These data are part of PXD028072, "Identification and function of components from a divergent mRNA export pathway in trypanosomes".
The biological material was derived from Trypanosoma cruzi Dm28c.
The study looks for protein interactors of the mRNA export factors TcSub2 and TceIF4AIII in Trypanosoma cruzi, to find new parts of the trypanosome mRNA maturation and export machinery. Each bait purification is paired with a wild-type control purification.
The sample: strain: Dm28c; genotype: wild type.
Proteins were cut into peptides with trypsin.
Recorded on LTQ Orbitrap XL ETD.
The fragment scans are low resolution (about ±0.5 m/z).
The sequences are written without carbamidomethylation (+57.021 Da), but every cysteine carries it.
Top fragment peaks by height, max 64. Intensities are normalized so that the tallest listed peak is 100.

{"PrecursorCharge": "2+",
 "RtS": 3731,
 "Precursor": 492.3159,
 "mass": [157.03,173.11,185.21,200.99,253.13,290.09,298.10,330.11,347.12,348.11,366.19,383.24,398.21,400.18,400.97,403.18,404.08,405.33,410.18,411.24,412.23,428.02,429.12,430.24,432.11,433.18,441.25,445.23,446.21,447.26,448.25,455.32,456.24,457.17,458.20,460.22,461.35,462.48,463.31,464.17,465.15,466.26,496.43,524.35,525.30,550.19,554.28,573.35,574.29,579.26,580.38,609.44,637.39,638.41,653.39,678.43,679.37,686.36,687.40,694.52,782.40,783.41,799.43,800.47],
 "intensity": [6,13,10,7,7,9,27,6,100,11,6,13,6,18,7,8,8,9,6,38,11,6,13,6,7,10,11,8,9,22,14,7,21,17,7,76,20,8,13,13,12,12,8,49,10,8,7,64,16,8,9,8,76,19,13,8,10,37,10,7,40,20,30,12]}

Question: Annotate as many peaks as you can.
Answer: 290.09 y2 +DR, 347.12 y3 +G, 460.22 y4 +L, 573.35 y5 +L, 686.36 y6 +L, 799.43 y7 +L, 400.18 y7^2+, 185.21 b2 +AL, 298.10 b3 +L, 411.24 b4 +L, 524.35 b5 +L, 637.39 b6 +L, 694.52 b7 +G, 330.11 y3-NH3, 782.40 y7-NH3, 383.24 a4, 496.43 a5, 609.44 a6, 412.23 b4 isotope, 461.35 y4 isotope, 525.30 b5 isotope, 574.29 y5 isotope, 638.41 b6 isotope, 687.40 y6 isotope, 783.41 y7-NH3 isotope, 800.47 y7 isotope

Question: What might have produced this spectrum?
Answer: {"ALLLLLGDR": 0.99}

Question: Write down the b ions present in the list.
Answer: b2, b3, b4, b5, b6 and b7.

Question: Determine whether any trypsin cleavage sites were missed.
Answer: Missed sites: 0.